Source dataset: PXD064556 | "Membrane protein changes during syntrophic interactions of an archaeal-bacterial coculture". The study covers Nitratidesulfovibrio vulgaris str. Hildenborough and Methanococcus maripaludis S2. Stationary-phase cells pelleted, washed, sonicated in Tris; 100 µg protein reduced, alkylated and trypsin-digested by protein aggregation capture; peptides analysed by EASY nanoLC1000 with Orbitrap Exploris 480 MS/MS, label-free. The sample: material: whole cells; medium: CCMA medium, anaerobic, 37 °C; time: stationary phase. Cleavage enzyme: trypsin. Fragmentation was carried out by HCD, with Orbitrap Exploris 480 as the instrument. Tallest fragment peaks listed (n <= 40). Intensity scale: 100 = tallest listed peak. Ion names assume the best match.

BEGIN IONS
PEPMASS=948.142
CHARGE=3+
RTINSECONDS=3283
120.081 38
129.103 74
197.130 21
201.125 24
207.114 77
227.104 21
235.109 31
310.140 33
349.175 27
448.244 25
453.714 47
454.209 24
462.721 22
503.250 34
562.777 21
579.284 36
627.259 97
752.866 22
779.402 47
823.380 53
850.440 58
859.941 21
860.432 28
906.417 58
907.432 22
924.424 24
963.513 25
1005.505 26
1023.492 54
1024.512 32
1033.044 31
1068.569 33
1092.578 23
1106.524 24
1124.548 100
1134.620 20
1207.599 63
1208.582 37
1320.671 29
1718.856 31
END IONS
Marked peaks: b11 at 1124.55, b6 at 627.26, y1-H2O at 129.10, y11 at 1207.60, b9-H2O at 906.42, y8 at 850.44, b10 at 1023.49, b8 at 823.38, b9-H2O²⁺ at 453.71, y7 at 779.40, y5 at 579.28, b10-H2O²⁺ at 503.25, y16 at 1718.86, y12 at 1320.67, y3 at 349.18, b10-H2O at 1005.51, y9 at 963.51, y4 at 448.24, b9 at 924.42, b11-H2O at 1106.52, int VT at 201.13, y10 at 1092.58, b15-H2O²⁺ at 752.87, b9²⁺ at 462.72, y16²⁺ at 859.94, int PV at 197.13, b11²⁺ at 562.78, int PE at 227.10
Proposed peptides:
1) HAMTADPVTVTPETAIDEIASLMVDSK: 99%
Modified residues: none
Theoretical neutral mass: 2841.3776 Da
Explained intensity: 73%
Backbone bonds with an ion: 14 of 26
Neutral mass: 2841.404 Da
Order not fixed by the main ion series: H1-D6, P7-V8, P12-A15, S21-L22, D25-K27